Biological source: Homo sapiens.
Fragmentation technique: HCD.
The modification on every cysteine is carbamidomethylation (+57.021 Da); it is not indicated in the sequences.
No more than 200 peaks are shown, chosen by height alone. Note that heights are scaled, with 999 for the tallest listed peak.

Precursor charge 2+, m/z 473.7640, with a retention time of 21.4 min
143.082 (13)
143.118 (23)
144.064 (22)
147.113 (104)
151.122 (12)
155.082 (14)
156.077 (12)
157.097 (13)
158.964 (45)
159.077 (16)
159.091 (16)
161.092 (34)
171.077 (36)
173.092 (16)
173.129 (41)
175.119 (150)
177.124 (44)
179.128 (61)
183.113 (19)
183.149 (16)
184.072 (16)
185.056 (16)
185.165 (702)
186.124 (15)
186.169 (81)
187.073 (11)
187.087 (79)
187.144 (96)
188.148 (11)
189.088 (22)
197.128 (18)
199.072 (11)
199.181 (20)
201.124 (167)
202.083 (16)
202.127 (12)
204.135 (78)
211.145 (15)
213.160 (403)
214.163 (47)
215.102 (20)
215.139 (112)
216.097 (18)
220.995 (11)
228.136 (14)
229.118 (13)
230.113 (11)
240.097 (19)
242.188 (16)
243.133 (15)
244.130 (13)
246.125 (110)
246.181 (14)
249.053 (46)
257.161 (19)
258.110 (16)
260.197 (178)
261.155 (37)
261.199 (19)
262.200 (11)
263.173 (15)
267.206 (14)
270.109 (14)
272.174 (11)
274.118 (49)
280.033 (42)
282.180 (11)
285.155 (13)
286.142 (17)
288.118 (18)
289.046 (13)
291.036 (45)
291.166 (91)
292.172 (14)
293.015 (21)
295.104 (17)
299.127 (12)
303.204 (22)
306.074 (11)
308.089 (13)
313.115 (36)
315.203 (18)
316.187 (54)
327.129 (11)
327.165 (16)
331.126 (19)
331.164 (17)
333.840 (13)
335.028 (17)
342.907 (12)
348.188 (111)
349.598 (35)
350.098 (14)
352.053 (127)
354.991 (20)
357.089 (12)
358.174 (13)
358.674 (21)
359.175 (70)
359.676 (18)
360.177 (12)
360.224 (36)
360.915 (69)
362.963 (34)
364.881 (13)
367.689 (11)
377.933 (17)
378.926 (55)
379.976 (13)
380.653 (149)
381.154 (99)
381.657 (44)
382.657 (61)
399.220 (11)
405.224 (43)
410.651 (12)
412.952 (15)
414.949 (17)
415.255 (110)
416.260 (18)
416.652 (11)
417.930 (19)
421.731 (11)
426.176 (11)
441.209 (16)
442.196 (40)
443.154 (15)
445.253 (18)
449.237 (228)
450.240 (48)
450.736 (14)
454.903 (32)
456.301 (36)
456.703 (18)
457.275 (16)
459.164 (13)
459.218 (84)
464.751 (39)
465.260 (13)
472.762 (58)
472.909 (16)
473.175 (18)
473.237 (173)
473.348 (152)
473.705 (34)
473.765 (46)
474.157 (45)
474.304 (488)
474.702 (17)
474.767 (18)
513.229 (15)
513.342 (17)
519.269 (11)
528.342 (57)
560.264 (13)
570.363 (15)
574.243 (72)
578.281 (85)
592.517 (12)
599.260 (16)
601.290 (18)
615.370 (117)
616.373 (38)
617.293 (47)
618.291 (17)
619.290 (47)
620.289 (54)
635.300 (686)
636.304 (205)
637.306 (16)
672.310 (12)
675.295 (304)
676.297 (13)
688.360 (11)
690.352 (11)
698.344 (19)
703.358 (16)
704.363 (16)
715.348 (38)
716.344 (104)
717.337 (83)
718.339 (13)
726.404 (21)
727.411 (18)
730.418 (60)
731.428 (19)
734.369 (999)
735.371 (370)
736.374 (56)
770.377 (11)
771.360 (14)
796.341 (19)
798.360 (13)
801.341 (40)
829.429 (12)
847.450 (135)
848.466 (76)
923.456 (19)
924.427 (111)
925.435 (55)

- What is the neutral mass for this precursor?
  A neutral mass of 945.513 Da follows from (m/z − 1.00728) × 2.

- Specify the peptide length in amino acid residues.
  A total of 10 residues.

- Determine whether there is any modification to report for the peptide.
  No, nothing to report.

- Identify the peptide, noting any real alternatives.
  VLVGETGSGK 99%

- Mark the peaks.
  y1 = 147.11, internal-VG = 157.10, internal-TG = 159.08, internal-GSG-H2O = 184.07, a2 = 185.17, y2-H2O = 186.12, a2 M+1 = 186.17, internal-GE = 187.07, internal-GSG = 202.08, y2 = 204.14, b2 = 213.16, b2 M+1 = 214.16, internal-GET-H2O = 270.11, internal-VGE = 286.14, internal-GET = 288.12, y3 = 291.17, y3 M+1 = 292.17, y4-NH3 = 331.16, y4 = 348.19, y8-NH3++ = 359.18, y8-NH3++ M+1 = 359.68, y8-NH3++ M+2 = 360.18, y8++ = 367.69, y5 = 449.24, y5 M+1 = 450.24, precursor++ = 473.77, y6-H2O = 560.26, y6 = 578.28, y7-H2O = 617.29, y7-H2O M+1 = 618.29, y7 = 635.30, y7 M+1 = 636.30, y7 M+2 = 637.31, y8-NH3 = 717.34, y8-NH3 M+1 = 718.34, y8 = 734.37, y8 M+1 = 735.37, y8 M+2 = 736.37, y9 = 847.45

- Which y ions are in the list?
  y1, y2, y3, y4, y5, y6, y7, y8 and y9.

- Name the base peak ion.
  The peak at m/z 734.369 is y8: the last 8 residues (VGETGSGK), charge 1+.

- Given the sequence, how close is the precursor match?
  The calculated m/z equals 473.7638; accordingly, the error equals +0.4 ppm.

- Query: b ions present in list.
  b2.